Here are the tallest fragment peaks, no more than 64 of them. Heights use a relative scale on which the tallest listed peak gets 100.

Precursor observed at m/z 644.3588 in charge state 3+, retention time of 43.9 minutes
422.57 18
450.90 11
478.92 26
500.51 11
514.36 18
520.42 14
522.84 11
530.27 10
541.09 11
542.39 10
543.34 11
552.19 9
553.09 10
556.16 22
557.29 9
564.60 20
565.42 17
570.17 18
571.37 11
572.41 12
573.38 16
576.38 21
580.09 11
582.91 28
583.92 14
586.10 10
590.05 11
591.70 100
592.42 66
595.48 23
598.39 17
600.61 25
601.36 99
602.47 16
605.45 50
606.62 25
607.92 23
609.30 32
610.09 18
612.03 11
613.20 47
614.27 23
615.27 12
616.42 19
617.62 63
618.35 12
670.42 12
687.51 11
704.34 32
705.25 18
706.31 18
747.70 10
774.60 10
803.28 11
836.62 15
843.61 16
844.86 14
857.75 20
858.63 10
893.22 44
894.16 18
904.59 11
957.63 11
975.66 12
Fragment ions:
576.38,y6
704.34,y7
803.28,y8
904.59,y9
975.66,y10
530.27,b4
601.36,b5
478.92,b9^2
514.36,b10^2
836.62,b17^2
893.22,b18^2
605.45,b12-H2O^2
602.47,b5 13C
705.25,y7 13C
Best match: RPIYAGNAIATVQSSAAIK, probability 99%
Modifications: none
Molecular formula: C85H143N25O26
Error: -4.7 ppm
Matched intensity: 28%
Stretches of unproven order: R1-Y4, G6-I9, S14-A17

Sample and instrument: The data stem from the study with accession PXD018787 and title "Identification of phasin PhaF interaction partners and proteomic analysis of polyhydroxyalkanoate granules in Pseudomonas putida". Biological source: Pseudomonas putida KT2440. Pull-down eluates or isolated PHA granules run briefly on SDS-PAGE, two gel slices trypsin-digested; nanoLC on Acclaim PepMap C18 (110 min gradient), LTQ-Orbitrap Velos positive mode, top-15 CID. Sample conditions: strain: KT2440; material: PHA granules; medium: M63 nitrogen-limited minimal medium with 15 mM sodium octanoate; time: 24 hours; extract: sucrose gradient granule isolation. Proteolysis was carried out with trypsin. Mass spectrometer LTQ Orbitrap Velos, fragmentation CID. Fragment masses are of low resolution, good to about 0.5 m/z.